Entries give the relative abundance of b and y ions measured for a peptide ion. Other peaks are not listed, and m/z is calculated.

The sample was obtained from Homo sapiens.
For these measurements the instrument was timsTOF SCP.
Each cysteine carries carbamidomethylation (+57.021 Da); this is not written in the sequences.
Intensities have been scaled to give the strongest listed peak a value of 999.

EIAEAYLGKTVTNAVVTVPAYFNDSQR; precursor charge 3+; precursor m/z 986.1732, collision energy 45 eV
303.18 229 y2
314.17 470 b3
390.21 493 y3
443.21 361 b4
488.26 518 b9++
505.24 999 y4
514.25 541 b5
549.25 686 y9++
598.79 698 y10++
619.28 289 y5
638.84 301 b12++
649.31 759 y11++
677.31 554 b6
695.86 759 b13++
731.38 782 b14++
766.35 229 y6
780.92 722 b15++
790.40 541 b7
840.92 530 y15++
929.41 638 y7
1000.45 337 y8
1097.50 108 y9
1396.69 481 y12

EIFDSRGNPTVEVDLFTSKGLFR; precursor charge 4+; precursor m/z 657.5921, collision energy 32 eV
310.70 776 y5++
322.19 535 y2
354.21 955 y6++
435.27 437 y3
478.27 526 y8++
492.29 455 y4
534.81 830 y9++
559.27 80 b10++
592.33 616 y10++
620.39 392 y5
641.86 490 y11++
706.38 526 y12++
707.42 401 y6
748.36 205 b6
755.92 999 y13++
806.44 544 y14++
808.47 598 y7
919.43 321 b8
955.54 303 y8
1068.62 223 y9
1119.58 500 y20++
1183.65 268 y10

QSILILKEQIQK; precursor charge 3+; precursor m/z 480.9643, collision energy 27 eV
388.26 346 y3
442.27 320 b4
443.77 999 y7++
500.31 215 y8++
516.31 261 y4
556.86 294 y9++
645.36 124 y5
773.45 685 y6
886.54 235 y7